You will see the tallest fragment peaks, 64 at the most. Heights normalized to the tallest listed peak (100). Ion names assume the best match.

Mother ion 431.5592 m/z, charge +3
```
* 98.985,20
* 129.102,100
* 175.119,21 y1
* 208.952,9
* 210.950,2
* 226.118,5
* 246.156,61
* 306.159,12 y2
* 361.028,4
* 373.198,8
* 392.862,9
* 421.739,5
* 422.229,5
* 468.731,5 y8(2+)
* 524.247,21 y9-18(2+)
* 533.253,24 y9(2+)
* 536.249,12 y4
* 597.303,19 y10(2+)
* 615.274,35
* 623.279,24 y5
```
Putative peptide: VKEANKSTEMR
Probability correct: 99%
Next best: nothing close
Modified residues: none
Elemental formula: C52H93N17O19S
Calculated mass: 1291.6554 Da
Precursor mass error: +0.3 ppm
Intensity explained: 34%
Backbone bonds with an ion: 7 of 10
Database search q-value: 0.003
Species: Pseudomonas putida

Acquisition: Sample: Pseudomonas putida KT2440. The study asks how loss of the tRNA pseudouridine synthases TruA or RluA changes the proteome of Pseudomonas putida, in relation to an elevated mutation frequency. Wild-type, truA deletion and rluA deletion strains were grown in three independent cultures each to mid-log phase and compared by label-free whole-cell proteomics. Sample details: strain: PaW85 (KT2440 isogenic); material: whole cells; genotype: truA deletion; medium: M9 glucose + casamino acids; time: mid-log phase. Digestion: trypsin. Acquisition instrument: LTQ Orbitrap XL.